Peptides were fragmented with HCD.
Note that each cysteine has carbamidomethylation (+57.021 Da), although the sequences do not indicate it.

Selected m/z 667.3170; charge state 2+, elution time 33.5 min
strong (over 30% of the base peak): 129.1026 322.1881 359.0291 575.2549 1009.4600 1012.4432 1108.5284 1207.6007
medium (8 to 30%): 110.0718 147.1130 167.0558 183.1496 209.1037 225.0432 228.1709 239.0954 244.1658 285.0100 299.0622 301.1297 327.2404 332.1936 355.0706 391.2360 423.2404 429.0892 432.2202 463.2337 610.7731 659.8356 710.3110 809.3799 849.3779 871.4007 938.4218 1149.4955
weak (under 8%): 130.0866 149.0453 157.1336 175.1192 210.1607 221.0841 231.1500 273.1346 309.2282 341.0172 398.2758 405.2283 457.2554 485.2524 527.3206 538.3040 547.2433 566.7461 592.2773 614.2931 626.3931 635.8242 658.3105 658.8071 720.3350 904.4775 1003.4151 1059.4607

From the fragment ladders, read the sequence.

Neutral mass 1332.619 Da (precursor m/z 667.3170, 2+).

Stepping through the y ions from the C-terminus, beginning from water plus a proton (19.018):
y1 147.1130: +128.0952 = K
y3 332.1936: +185.0806 = maybe A + N, or G + Q; order not shown
y4 463.2337: +131.0401 = M
y5 592.2773: +129.0436 = possibly E
y6 720.3350: +128.0577 = Q
y7 849.3779: +129.0429 = E
y8 1012.4432: +163.0653 = Y
y9 1149.4955: +137.0523 = H
Remaining mass between the last y ion and MH+: 184.13 = maybe A + L/I; order not shown

b ladder from the N-terminus, baseline proton = 1.007:
b ion 322.1881: +321.1808 = an unresolved gap
b ion 485.2524: +163.0643 = Y
b ion 614.2931: +129.0407 = E
b ion 871.4007: +257.1076 = maybe A + W, or E + Q; order not shown
b ion 1059.4607: +188.0600 = maybe G + M, or S + T; order not shown
From the last b ion to the whole peptide (MH+ - H2O): 256.16 = maybe K + Q; order not shown

Between the cleavages of b 1059.4607 and y 332.1936, by the precursor mass: 57.02 = G
Between the cleavages of b 1059.4607 and y 147.1130, by the precursor mass: 128.06 = Q

What the steps support is [gap 184.13]HYEQ[gap 129.0436]MGQK; they leave the rest open.

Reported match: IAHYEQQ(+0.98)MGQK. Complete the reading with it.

184.13 = IA (calculated 184.121)
129.0436 = Q(+0.98) (calculated 129.043)
Total: 1332.613 Da calculated, 1332.619 Da from the precursor.

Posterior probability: 95%
Annotated peaks: y9^2 = 575.2549 | y1-H2O = 129.1026 | y8 = 1012.4432 | b3 = 322.1881 | Imm-H = 110.0718 | y7 = 849.3779 | y10^2 = 610.7731 | y4 = 463.2337 | b7 = 871.4007 | y3 = 332.1936 | y1 = 147.1130 | y9 = 1149.4955 | precursor-NH3^2 = 658.8071 | y6 = 720.3350 | y9-NH3^2 = 566.7461 | b4 = 485.2524 | precursor-H2O^2 = 658.3105 | y5 = 592.2773 | y1-NH3 = 130.0866 | a4 = 457.2554 | b5 = 614.2931 | b9 = 1059.4607 | a2 = 157.1336